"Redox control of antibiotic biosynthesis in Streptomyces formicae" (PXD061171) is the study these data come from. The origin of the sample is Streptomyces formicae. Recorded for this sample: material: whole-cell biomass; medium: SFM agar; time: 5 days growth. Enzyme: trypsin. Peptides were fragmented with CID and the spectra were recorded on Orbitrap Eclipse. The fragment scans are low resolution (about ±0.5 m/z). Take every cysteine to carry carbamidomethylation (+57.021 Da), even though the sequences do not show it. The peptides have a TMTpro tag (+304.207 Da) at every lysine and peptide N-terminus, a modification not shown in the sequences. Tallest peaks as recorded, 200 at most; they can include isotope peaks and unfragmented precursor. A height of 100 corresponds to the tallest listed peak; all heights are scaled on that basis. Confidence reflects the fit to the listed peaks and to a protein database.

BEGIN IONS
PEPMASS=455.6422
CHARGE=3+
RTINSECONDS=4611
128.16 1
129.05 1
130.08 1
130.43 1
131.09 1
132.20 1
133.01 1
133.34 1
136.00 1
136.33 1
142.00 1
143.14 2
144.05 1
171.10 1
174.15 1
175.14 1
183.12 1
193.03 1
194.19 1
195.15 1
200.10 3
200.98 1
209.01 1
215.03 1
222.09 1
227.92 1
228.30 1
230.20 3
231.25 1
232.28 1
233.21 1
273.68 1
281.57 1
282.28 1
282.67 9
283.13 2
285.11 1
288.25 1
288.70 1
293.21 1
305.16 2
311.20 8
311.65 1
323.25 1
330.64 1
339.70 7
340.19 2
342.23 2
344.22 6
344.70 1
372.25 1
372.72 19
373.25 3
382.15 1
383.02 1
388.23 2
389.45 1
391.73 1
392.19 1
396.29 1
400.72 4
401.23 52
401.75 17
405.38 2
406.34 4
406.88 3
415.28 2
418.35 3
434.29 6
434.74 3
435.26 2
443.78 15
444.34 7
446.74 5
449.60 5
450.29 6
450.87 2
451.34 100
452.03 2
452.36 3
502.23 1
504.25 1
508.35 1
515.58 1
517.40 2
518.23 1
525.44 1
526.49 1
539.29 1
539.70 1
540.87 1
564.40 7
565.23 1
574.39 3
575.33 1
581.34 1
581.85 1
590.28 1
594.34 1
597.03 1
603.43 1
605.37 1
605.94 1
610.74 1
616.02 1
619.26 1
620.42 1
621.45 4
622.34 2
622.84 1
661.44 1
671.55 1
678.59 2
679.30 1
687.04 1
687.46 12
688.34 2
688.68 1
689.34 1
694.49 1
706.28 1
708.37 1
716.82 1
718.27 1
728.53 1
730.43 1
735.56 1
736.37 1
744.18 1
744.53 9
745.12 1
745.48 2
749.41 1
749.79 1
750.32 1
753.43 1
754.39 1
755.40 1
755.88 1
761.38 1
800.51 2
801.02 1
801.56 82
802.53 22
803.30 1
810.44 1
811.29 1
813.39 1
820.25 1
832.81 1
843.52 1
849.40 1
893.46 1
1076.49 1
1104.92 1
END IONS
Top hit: IVGLGGIK - 99%
PTMs: only the fixed ones; Molecular formula: C51[13C]14H115N11[15N]4O15; Calculated monoisotopic mass: 1363.9048 Da; Mass error: -0.0 ppm; Cleavages seen: 7 of 7; Neutral mass: 1363.905 Da; Order not shown by the fragments: none
Peaks accounted for:
451.34: y1
564.40: y2
282.67: y2²⁺
621.45: y3
311.20: y3²⁺
339.70: y4²⁺
418.35: b1
517.40: b2
574.39: b3
687.46: b4
344.22: b4²⁺
744.53: b5
372.72: b5²⁺
801.56: b6
401.23: b6²⁺
434.29: y1-NH3
518.23: b2+i
565.23: y2+i
575.33: b3+i
622.34: y3+i
688.34: b4+i
802.53: b6+i